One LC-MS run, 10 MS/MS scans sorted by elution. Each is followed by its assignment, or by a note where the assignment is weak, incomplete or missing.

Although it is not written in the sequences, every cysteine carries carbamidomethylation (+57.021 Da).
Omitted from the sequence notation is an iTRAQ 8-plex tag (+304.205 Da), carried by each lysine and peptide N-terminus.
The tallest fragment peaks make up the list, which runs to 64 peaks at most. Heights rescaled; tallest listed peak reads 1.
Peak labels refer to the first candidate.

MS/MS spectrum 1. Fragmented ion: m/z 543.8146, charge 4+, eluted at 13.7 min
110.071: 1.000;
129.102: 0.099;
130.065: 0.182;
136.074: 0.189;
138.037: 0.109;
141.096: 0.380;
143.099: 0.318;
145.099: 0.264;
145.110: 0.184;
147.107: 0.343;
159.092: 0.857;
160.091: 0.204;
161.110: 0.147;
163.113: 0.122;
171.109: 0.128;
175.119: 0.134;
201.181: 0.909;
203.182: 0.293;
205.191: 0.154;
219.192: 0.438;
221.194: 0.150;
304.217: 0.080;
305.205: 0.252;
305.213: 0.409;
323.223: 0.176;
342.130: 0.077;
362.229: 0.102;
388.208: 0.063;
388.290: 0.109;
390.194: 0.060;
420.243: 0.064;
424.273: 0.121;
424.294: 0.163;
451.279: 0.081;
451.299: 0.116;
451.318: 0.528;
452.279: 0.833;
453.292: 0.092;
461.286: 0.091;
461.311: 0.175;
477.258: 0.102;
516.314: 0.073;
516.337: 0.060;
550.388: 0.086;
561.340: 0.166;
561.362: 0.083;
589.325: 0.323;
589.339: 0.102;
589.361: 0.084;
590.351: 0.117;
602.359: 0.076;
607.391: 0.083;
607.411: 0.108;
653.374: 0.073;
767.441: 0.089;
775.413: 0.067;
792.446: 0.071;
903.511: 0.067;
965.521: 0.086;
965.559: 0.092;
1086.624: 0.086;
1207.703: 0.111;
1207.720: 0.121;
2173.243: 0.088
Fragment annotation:
451.318,y1 +K
550.388,y2 +V
607.411,y3 +G
767.441,y4 +C
965.521,y6 +PT
452.279,b1 +F
589.339,b2 +H
775.413,b3 +W
388.208,b3(2+)
1207.720,b4 +K
424.294,a1
561.340,a2
1086.624,p(2+)
110.071,imm H
159.092,imm W
305.213,whole tag
Interpretation: FHWKPTCGVK (99%)
Precursor error: -6.8 ppm | Explained intensity: 38% | Backbone bonds with an ion: 8 of 9 | Measured neutral mass: 2171.229 Da

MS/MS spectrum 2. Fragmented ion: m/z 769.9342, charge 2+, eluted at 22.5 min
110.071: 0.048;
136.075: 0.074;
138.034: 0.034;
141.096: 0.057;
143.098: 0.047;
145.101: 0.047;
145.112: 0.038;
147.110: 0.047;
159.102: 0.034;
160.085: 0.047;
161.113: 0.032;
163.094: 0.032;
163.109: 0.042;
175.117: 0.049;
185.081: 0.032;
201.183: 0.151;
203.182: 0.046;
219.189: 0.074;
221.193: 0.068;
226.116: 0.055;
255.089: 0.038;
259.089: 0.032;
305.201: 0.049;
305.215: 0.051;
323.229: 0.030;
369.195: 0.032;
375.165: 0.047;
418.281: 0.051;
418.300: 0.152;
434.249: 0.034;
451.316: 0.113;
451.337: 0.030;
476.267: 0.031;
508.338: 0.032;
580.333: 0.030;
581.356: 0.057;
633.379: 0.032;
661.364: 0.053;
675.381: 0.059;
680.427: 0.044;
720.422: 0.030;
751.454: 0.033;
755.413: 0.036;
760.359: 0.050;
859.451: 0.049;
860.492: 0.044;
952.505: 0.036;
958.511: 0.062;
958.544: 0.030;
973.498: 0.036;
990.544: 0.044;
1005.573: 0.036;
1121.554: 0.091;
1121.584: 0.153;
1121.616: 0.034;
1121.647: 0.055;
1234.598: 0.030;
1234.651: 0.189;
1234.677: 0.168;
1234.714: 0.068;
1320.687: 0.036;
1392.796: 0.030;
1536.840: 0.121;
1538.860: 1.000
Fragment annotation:
375.165,y3 +PQM
859.451,y7
958.511,y8 +V
1121.584,y9 +Y
418.300,b1 +L
581.356,b2 +Y
680.427,b3 +V
1538.860,p
136.075,imm Y
Interpretation: LYVVQTRPQM (90%)
Precursor error: -3.6 ppm | Explained intensity: 36% | Backbone bonds with an ion: 4 of 9 | Measured neutral mass: 1537.854 Da

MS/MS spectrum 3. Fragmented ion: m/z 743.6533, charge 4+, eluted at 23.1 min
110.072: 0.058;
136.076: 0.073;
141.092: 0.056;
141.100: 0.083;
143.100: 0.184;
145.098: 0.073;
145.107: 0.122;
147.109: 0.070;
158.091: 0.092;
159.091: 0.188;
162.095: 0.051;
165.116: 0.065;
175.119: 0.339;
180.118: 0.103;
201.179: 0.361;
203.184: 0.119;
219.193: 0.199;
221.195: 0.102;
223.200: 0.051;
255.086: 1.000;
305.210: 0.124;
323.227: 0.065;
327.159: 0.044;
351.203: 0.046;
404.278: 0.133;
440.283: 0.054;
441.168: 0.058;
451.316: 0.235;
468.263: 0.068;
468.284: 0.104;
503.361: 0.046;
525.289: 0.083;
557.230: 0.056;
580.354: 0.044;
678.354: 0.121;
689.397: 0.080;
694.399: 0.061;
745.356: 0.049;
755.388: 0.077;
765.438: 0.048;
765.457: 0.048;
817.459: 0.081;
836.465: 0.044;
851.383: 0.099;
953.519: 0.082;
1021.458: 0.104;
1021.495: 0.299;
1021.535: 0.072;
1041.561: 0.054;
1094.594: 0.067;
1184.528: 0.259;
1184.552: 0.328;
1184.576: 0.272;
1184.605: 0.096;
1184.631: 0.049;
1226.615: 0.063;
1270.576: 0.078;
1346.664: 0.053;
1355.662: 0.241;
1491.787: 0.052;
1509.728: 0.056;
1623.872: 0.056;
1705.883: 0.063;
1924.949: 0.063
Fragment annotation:
451.316,y1 +K
580.354,y2 +E
694.399,y3 +N
765.438,y4 +A
836.465,y5 +A
468.284,y6(2+) +V
404.278,b1 +V
689.397,b4 +VAD
817.459,b6 +AG
1041.561,b8 +HS
1355.662,b11 +ANE
678.354,b11(2+)
1509.728,b13 +PG
755.388,b13(2+)
1226.615,y22-17(2+)
1094.594,b9-18
1705.883,b15-18
110.072,imm H
305.210,whole tag
Interpretation: VVADAGHSANEPGITAELVAANEK (90%)
Precursor error: -1.0 ppm | Explained intensity: 23% | Backbone bonds with an ion: 12 of 23 | Measured neutral mass: 2970.584 Da

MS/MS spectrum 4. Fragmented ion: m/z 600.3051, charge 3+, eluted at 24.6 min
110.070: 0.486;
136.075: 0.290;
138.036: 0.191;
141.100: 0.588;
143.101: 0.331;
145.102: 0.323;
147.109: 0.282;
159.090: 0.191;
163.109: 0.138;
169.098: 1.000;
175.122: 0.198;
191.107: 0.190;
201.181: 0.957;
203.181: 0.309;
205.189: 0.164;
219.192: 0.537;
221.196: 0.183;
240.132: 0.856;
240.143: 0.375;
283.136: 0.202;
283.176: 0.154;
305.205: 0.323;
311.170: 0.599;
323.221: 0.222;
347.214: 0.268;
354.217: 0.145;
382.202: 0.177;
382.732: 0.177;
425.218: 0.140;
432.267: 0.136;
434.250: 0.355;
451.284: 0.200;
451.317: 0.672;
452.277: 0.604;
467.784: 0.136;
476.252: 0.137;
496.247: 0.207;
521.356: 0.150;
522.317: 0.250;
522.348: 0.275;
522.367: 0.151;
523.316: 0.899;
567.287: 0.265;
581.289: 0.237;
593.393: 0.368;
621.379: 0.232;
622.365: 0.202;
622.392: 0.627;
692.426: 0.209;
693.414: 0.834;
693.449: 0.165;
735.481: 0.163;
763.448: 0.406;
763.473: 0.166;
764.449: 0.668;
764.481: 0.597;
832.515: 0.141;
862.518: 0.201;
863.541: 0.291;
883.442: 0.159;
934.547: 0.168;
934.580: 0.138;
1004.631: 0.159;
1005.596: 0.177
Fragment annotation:
476.252,y4
434.250,b1 +E
581.289,b2 +M[+15.9949]
Interpretation: EM[+15.9949]LAGAALMDEATR (55%); EMLAGAALM[+15.9949]DEATR (5%); another sequence or form (40%)
Measured neutral mass: 1797.893 Da

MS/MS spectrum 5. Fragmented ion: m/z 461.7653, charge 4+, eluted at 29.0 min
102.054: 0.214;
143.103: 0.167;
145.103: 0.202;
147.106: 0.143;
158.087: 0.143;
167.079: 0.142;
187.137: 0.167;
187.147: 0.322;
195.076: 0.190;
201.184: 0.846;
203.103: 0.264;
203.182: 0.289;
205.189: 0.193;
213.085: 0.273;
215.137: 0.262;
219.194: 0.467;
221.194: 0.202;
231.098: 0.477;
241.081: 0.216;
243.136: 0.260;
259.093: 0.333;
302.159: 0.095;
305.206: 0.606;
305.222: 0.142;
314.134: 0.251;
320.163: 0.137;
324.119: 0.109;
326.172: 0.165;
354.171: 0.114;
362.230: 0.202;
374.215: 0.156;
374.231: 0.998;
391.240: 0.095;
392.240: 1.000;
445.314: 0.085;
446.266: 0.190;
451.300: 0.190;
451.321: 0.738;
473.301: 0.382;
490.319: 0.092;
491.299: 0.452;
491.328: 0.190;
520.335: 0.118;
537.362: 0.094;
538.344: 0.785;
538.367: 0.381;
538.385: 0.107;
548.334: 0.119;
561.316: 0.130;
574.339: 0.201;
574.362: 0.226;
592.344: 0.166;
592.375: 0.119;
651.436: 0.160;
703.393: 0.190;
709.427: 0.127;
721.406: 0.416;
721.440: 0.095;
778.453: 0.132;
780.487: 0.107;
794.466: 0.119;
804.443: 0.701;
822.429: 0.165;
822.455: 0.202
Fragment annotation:
451.321,y1 +K
538.344,y2 +S
651.436,y3 +L
780.487,y4 +E
392.240,b1 +S
721.406,b4 +VTE
822.455,b5 +T
520.335,y2-18
446.266,y5-18(2+)
473.301,b2-18
703.393,b4-18
804.443,b5-18
102.054,imm E
Interpretation: SVTETIEELSK (99%)
Precursor error: -4.3 ppm | Explained intensity: 31% | Backbone bonds with an ion: 7 of 10 | Measured neutral mass: 1843.032 Da

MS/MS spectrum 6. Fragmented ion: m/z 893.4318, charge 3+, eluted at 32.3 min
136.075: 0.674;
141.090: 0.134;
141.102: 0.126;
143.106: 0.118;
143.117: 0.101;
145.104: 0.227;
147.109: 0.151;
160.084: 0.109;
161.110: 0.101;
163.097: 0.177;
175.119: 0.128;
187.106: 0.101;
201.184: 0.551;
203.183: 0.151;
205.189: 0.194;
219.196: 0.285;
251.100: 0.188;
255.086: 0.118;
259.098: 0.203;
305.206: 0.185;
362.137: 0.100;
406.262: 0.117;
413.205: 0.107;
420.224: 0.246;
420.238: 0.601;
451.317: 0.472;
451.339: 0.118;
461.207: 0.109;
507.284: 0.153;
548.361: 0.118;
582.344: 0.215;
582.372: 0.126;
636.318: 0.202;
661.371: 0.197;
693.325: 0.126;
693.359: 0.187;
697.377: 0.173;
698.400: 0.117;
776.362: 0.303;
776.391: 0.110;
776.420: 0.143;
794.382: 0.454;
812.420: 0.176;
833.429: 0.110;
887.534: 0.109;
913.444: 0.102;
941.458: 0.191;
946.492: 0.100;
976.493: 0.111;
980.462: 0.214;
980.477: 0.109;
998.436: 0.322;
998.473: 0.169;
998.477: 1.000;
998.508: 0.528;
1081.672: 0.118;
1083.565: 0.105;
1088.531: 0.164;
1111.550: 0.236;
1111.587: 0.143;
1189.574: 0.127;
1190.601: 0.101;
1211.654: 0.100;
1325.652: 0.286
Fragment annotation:
451.317,y1 +K
697.377,y3 +DM
812.420,y4 +D
420.238,b1 +D
636.318,b3 +SE
693.325,b4 +G
794.382,b5 +T
941.458,b6 +F
998.473,b7 +G
1111.550,b8 +I
1325.652,b10 +VD
776.362,b5-18
980.462,b7-18
1083.565,a8
136.075,imm Y
Interpretation: DSEGTFGIVDYTNYDDMK (99%)
Precursor error: +2.1 ppm | Explained intensity: 33% | Backbone bonds with an ion: 11 of 17 | Measured neutral mass: 2677.274 Da

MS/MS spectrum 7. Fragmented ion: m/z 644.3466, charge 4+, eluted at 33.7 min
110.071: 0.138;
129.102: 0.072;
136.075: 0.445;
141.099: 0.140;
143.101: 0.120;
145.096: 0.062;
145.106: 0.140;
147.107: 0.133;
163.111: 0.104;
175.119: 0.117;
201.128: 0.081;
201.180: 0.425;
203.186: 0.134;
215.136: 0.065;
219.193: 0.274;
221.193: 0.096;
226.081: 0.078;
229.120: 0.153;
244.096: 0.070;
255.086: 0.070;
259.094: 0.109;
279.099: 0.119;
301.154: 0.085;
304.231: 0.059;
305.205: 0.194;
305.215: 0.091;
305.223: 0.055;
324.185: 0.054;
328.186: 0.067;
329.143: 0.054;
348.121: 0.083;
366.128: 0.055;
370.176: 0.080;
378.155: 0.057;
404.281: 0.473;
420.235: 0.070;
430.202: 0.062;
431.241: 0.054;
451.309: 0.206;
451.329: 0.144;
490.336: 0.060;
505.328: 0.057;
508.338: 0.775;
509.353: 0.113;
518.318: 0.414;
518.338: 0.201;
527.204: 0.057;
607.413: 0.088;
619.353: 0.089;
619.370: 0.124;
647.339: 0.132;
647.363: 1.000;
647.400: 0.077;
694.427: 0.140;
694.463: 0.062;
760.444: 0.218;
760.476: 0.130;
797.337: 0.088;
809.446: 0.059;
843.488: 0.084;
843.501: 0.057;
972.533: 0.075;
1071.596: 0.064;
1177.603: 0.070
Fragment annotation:
451.309,y1 +K
508.338,y2 +G
607.413,y3 +V
694.427,y4 +S
972.533,y6 +YD
1071.596,y7 +V
404.281,b1 +V
518.318,b2 +N
647.363,b3 +E
760.444,b4 +I
843.488,b5-18
490.336,a2
619.370,a3
215.136,int(IT)
328.186,int(VEV)
366.128,int(YDS)
136.075,imm Y
Interpretation: VNEITSGNGVEVVYDSVGK (99%)
Precursor error: -8.7 ppm | Explained intensity: 47% | Backbone bonds with an ion: 10 of 18 | Measured neutral mass: 2573.357 Da

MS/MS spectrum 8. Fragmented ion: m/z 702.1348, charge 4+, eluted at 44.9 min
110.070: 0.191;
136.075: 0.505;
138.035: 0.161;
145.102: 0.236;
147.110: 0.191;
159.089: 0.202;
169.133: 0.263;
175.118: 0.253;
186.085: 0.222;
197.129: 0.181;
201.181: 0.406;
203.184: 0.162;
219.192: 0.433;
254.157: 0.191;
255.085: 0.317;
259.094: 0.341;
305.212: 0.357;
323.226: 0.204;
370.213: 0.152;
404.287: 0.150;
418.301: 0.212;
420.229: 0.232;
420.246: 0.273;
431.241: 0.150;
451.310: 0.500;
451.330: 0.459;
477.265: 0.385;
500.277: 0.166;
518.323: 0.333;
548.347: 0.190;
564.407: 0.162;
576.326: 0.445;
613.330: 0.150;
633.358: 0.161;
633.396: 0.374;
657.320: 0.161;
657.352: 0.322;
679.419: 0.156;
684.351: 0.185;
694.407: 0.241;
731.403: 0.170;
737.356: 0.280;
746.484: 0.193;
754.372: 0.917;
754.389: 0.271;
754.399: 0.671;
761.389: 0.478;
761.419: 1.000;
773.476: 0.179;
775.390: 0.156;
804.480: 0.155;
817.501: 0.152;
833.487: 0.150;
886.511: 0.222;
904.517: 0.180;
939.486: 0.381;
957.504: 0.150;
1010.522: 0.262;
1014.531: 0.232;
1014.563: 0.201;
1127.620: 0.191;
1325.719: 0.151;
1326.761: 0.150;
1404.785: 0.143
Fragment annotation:
175.118,y1 +R
431.241,y3 +QQ
754.389,y6 +PPE
939.486,y8 +NA
1010.522,y9 +A
420.246,b1 +D
477.265,b2 +G
576.326,b3 +V
633.358,b4 +G
761.419,b5 +Q
1014.563,b8 +PVG
1326.761,b11 +IQA
737.356,y6-17
731.403,y14-18(2+)
548.347,a3
370.213,int(GIQA)
Interpretation: DGVGQPVGIQALATALANAPPEQQR (90%)
Precursor error: +0.5 ppm | Explained intensity: 27% | Backbone bonds with an ion: 12 of 24 | Measured neutral mass: 2804.510 Da

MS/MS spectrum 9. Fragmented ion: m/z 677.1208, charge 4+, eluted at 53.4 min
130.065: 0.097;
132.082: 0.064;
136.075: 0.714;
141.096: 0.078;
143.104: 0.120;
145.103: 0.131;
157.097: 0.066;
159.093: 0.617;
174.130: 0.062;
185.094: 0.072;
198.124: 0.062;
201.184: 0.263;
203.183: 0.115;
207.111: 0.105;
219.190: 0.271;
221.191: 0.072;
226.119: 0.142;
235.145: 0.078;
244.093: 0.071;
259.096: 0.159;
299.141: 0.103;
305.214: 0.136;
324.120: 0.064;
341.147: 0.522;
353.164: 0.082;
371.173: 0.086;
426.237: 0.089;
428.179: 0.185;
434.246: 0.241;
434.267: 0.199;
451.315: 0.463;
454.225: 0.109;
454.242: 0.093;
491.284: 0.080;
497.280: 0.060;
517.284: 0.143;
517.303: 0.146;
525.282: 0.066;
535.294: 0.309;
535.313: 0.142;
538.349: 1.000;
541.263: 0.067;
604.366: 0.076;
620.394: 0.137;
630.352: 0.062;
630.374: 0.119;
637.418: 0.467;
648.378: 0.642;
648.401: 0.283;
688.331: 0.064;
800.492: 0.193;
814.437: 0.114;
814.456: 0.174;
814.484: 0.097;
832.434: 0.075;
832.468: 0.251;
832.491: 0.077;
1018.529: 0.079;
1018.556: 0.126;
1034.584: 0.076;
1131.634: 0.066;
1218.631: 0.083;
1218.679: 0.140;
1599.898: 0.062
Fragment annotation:
451.315,y1 +K
538.349,y2 +S
637.418,y3 +V
800.492,y4 +Y
1034.584,y6 +AY
535.294,b2 +ET
648.378,b3 +L
832.468,b5 +PS
1018.556,b6 +W
1131.634,b7 +L
1218.679,b8 +S
517.284,b2-18
630.374,b3-18
814.456,b5-18
620.394,a3
157.097,int(PS-28)
185.094,int(PS)
198.124,int(PQ-28)
226.119,int(PQ)
244.093,int(QD)
341.147,int(PQD)
371.173,int(PSW)
426.237,int(LSPQ)
428.179,int(SPQD)
688.331,int(PQDLAY)
136.075,imm Y
159.093,imm W
305.214,whole tag
Interpretation: ETLPSWLSPQDLAYYVSK (99%)
Precursor error: -1.2 ppm | Explained intensity: 64% | Backbone bonds with an ion: 11 of 17 | Measured neutral mass: 2704.454 Da

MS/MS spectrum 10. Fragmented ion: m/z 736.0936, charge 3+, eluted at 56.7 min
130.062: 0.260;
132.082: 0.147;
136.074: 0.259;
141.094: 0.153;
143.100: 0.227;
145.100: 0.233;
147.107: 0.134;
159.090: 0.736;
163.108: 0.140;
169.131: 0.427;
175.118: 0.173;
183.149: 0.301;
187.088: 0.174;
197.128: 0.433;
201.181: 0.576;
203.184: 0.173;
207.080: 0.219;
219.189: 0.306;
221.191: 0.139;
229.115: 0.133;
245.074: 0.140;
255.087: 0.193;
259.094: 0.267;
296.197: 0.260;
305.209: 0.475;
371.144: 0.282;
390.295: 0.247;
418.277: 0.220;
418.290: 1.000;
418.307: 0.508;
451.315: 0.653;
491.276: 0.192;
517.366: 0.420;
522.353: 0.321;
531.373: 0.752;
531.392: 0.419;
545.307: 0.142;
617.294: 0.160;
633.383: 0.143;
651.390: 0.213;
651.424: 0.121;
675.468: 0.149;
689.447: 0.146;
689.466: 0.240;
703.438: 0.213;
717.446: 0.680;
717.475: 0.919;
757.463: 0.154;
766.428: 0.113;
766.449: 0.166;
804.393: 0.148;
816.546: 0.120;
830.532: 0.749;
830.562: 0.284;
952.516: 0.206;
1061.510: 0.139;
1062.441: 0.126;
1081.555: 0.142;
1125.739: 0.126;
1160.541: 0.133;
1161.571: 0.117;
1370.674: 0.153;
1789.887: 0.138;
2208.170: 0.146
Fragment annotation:
451.315,y1 +K
522.353,y2 +A
651.390,y3 +E
766.428,y4 +D
952.516,y5 +W
1081.555,y6 +E
418.290,b1 +I
531.373,b2 +L
717.446,b3 +W
830.532,b4 +I
1125.739,b7 +PVV
633.383,y3-18
390.295,a1
689.466,a3
296.197,int(PVV)
159.090,imm W
305.209,whole tag
Interpretation: ILWIPVVEWDEAK (99%)
Precursor error: -3.1 ppm | Explained intensity: 39% | Backbone bonds with an ion: 10 of 12 | Measured neutral mass: 2205.259 Da

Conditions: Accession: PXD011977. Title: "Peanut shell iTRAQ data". Taxonomy: Arachis hypogaea. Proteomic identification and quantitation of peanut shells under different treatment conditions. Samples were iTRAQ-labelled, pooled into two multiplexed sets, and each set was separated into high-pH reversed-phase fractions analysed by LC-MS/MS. Conditions of this sample: run type: fraction series; material: shell; extract: high-pH reversed-phase peptide fraction; itraq channels: mixed treatment conditions. Digestion was done with trypsin. The experiment used TripleTOF 5600 as its mass spectrometer.